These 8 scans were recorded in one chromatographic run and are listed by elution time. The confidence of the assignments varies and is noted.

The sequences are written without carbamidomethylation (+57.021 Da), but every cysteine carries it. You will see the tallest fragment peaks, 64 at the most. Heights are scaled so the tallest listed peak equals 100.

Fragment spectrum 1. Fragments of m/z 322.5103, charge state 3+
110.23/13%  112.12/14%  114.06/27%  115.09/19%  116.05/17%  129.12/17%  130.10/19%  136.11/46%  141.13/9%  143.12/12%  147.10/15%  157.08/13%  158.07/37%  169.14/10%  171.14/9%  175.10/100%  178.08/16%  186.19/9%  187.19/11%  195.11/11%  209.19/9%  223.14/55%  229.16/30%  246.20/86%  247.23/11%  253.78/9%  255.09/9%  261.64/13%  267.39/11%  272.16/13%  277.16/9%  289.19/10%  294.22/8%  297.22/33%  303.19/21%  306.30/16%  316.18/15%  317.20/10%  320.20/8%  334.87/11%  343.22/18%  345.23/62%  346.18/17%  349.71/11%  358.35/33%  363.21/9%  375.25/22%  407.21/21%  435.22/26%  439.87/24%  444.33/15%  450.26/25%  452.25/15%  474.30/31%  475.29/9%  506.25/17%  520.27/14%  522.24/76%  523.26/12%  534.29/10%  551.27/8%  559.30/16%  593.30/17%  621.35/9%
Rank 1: SYRDVVAR (prob. 99%)
Matched peaks: y_1 (175.10); y_2 (246.20); b_4 (522.24); y_3 (345.23); a_2 or y_4^2 (223.14); Imm-Y (136.11); y_1-NH3 (158.07); y_6^2 (358.35); y_2-NH3 (229.16); y_7^2 (439.87); b_3 (407.21); y_5 (559.30); y_4 (444.33); y_1-H2O (157.08); b_4^2 (261.64); b_4 M+1 (523.26); b_5 (621.35)

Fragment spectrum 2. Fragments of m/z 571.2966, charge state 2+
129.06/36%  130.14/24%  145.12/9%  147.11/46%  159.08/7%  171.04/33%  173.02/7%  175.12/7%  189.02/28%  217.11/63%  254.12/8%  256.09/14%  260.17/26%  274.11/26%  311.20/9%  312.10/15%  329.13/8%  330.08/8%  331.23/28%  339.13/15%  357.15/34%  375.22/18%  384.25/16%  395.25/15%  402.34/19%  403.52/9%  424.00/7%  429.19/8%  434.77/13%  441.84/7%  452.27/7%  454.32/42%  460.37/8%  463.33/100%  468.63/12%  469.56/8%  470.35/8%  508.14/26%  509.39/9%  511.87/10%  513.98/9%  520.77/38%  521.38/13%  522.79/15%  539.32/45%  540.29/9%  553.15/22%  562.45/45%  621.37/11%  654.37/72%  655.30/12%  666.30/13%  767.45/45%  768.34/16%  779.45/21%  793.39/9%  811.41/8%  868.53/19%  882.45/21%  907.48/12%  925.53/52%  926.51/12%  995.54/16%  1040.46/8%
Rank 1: TDGTIDHAALK (prob. 99%)
Matched peaks: y_9^2 (463.33); y_6 (654.37); b_2 (217.11); y_9 (925.53); y_1 (147.11); parent-H2O^2 (562.45); y_5 (539.32); y_7 (767.45); y_10^2 (520.77); y_1-H2O (129.06); b_4-H2O (357.15); y_3 (331.23); a_2 (189.02); b_3 (274.11); y_2 (260.17); b_9 (882.45); y_8 (868.53); y_4 (402.34); b_4 (375.22); y_7 M+1 (768.34); y_4-H2O or y_7^2 (384.25); b_10 (995.54); b_3-H2O (256.09); y_8^2 (434.77); y_6 M+1 (655.30); y_9-H2O (907.48); y_9 M+1 (926.51); y_5 M+1 (540.29); b_8-H2O (793.39); b_8 (811.41); y_10 (1040.46); b_9^2 (441.84)

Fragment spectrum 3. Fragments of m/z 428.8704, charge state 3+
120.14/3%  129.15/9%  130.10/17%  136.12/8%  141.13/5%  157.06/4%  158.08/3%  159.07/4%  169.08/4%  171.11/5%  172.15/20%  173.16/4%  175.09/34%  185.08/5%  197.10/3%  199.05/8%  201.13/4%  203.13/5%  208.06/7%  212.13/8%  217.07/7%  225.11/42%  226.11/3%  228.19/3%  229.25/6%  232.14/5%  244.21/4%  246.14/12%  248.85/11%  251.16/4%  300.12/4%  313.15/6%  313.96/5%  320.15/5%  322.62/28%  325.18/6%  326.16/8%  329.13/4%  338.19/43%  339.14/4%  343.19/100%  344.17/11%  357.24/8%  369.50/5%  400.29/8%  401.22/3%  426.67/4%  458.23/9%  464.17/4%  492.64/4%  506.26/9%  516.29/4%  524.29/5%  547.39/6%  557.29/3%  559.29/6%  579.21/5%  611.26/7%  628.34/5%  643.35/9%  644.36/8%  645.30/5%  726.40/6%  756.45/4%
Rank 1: SHIWSDTDPAR (prob. 99%)
Matched peaks: y_3 (343.19); b_3 (338.19); b_2 (225.11); y_1 (175.09); y_3^2 (172.15); y_2 (246.14); b_4-H2O (506.26); y_4 (458.23); y_3-NH3 (326.16); b_5 (611.26); b_6 (726.40); y_5 (559.29); y_3-H2O (325.18); b_4 (524.29); b_3-H2O (320.15); y_1-H2O (157.06); Imm-W (159.07); a_2 (197.10)

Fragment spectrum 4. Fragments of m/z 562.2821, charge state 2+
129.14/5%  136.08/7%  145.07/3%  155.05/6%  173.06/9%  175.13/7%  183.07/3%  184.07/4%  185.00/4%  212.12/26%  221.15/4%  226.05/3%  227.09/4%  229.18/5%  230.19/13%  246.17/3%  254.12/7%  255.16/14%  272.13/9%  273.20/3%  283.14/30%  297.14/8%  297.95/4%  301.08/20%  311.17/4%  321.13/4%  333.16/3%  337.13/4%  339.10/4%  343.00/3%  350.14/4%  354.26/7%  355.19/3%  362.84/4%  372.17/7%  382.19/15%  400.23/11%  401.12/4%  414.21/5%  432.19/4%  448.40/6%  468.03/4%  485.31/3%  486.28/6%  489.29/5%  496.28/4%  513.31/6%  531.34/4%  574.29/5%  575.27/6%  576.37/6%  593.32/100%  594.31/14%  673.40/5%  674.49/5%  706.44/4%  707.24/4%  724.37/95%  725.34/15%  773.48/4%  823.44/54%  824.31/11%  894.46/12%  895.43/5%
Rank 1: GATAVMPYSAR (prob. 99%)
Matched peaks: y_5 (593.32); y_6 (724.37); y_7 (823.44); b_4-H2O (283.14); b_3-H2O (212.12); b_4 (301.08); y_6 M+1 (725.34); b_5-H2O (382.19); y_5 M+1 (594.31); b_3 (230.19); y_8 (894.46); y_7 M+1 (824.31); b_5 (400.23); Imm-Y (136.08); y_1 (175.13); y_5-NH3 (576.37); y_5-H2O (575.27); b_6-H2O (513.31); b_2 (129.14); y_2-NH3 (229.18); y_8 M+1 (895.43); b_6 (531.34); y_4 (496.28); b_5 M+1 (401.12); y_6-H2O (706.44); y_3 (333.16); y_2 (246.17)

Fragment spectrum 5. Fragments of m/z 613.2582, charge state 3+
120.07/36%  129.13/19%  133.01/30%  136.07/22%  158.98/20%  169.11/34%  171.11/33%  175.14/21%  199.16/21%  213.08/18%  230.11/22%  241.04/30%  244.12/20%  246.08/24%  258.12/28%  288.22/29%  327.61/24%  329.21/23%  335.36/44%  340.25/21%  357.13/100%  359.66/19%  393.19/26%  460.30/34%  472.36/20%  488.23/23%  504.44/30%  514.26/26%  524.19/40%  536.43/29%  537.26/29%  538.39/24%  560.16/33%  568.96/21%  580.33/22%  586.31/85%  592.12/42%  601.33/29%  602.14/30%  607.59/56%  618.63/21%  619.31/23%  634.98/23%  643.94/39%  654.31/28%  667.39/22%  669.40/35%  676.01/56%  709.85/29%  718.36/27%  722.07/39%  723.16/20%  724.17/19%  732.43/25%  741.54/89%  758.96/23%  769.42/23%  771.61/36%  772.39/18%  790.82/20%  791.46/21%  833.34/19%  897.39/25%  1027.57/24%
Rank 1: CPVMNFQQDGHMAM[Oxidation]R (prob. 90%) / CPVMNFQQDGHM[Oxidation]AMR (prob. 5%)
The doubt is over which residue is modified.
Matched peaks, assuming the first: b_3 (357.13); y_12^2 (741.54); y_11^2 (676.01); parent-H2O^3 (607.59); y_4 (524.19); Imm-F (120.07); y_14^3 (560.16); b_5 (602.14); a_1 (133.01); b_2 (258.12); y_6 (718.36); y_3 (393.19); b_13^2 (758.96); a_3 (329.21); b_4 (488.23); b_10-H2O^2 (580.33); a_2 (230.11); y_10^2 (618.63); y_1 (175.14); y_13^2 (790.82); y_6^2 (359.66); y_7 (833.34)

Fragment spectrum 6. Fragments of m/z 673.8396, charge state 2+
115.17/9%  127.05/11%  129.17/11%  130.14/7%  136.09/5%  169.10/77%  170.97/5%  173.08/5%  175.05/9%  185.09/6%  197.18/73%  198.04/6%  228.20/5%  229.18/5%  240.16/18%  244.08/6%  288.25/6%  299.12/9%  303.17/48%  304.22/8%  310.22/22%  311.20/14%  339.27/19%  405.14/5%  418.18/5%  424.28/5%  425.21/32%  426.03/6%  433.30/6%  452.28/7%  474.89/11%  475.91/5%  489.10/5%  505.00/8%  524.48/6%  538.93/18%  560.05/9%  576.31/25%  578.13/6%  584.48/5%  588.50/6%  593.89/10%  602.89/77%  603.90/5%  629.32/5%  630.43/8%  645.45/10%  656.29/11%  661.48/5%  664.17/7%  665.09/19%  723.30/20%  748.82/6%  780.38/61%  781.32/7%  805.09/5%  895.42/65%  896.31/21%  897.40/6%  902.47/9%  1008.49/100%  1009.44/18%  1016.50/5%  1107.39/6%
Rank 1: AAPVIDGFTGDQR (prob. 85%) / AAPVLDGFTGDQR (prob. 15%)
Mass alone cannot separate the I and L versions.
Matched peaks, assuming the first: y_9 (1008.49); y_11^2 (602.89); y_8 (895.42); y_7 (780.38); y_2 (303.17); y_5 (576.31); y_8 M+1 (896.31); y_6 (723.30); b_4 (339.27); parent-H2O^2 (665.09); y_9 M+1 (1009.44); b_3 (240.16); y_11-H2O^2 (593.89); a_2 (115.17); y_1 (175.05); y_9^2 (505.00); y_7 M+1 (781.32); b_5 (452.28); y_3 (418.18); a_11 (1016.50); a_5 (424.28)

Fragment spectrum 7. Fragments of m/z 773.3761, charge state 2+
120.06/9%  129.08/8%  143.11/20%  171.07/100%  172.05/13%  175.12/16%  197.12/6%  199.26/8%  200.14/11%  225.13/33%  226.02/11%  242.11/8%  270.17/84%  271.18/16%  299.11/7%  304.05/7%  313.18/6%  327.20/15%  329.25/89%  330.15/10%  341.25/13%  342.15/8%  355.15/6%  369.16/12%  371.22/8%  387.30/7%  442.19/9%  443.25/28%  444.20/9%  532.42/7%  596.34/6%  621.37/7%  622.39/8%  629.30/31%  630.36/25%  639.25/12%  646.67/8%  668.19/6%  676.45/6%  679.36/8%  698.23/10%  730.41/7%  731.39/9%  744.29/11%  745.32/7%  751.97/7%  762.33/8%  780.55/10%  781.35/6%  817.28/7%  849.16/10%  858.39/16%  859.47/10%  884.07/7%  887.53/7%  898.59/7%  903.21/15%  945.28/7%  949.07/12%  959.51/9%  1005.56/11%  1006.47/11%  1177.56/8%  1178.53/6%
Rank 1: VAVVGDFNDWNPGR (prob. 99%)
Matched peaks: b_2 (171.07); y_3 (329.25); b_3 (270.17); y_5 (629.30); y_4 (443.25); a_2 (143.11); y_7 (858.39); y_1 (175.12); a_4 (341.25); y_11^2 (639.25); b_4 (369.16); y_6 (744.29); y_8 (1005.56); y_7 M+1 (859.47); Imm-F (120.06); y_4 M+1 (444.20); a_3 (242.11); y_10 (1177.56); y_12-H2O^2 (679.36); y_6 M+1 (745.32); y_10 M+1 (1178.53)

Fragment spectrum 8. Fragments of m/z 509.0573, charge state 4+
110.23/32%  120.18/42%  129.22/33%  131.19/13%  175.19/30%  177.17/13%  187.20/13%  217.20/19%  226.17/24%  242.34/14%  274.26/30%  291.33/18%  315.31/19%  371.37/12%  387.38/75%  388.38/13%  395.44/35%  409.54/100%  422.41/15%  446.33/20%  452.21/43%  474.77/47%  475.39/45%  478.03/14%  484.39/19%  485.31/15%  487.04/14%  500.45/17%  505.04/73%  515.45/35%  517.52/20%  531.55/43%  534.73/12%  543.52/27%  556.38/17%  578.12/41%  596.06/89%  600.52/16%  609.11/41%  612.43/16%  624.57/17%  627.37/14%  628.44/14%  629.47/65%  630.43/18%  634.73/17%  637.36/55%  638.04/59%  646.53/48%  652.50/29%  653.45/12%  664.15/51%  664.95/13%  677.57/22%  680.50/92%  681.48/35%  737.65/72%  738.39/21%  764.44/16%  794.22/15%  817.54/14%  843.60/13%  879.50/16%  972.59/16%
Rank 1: TIRIPVHMIETINKLVR (prob. 70%) / TIRIPVHMIETINKIVR (prob. 25%)
Mass alone cannot separate the I and L versions.
Matched peaks, assuming the first: b_7^2 (409.54); b_6 (680.50); b_10^2 (596.06); y_3 (387.38); y_5 (629.47); b_11^2 (646.53); b_8^2 (474.77); b_9^2 (531.55); y_11^3 (452.21); y_10^2 (609.11); y_4 (515.45); b_6 M+1 (681.48); Imm-H (110.23); y_1 (175.19); y_2 (274.26); a_6 (652.50); y_9^2 (543.52); y_11^2 (677.57); y_13^3 (517.52); y_5^2 (315.31); b_4 (484.39); y_5 M+1 (630.43); b_5^2 (291.33); y_8 (972.59); y_5-NH3 (612.43); y_7^2 (422.41); y_8^2 (487.04); b_7 (817.54); y_8-H2O^2 (478.03); y_7 (843.60); y_3 M+1 (388.38); a_2 (187.20); b_3 (371.37)

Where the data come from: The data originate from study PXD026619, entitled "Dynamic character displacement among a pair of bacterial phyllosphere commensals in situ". The study covers Rhizobium sp. Leaf68 and Sphingomonas sp. Leaf257. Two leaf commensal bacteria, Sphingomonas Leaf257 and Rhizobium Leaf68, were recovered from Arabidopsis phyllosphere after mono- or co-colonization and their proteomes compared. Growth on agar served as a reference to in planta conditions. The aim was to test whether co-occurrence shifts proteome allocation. Cell pellets lysed in urea with sonication, reduced, alkylated, trypsin digested, C18 desalted; analysed by nanoUPLC on Orbitrap Fusion Tribrid, 3% ACN/0.1% FA resolubilization. Proteins were subjected to digestion with trypsin. Peptides were fragmented with HCD and the spectra were recorded on Orbitrap Fusion. Fragment tolerance: 0.5 m/z.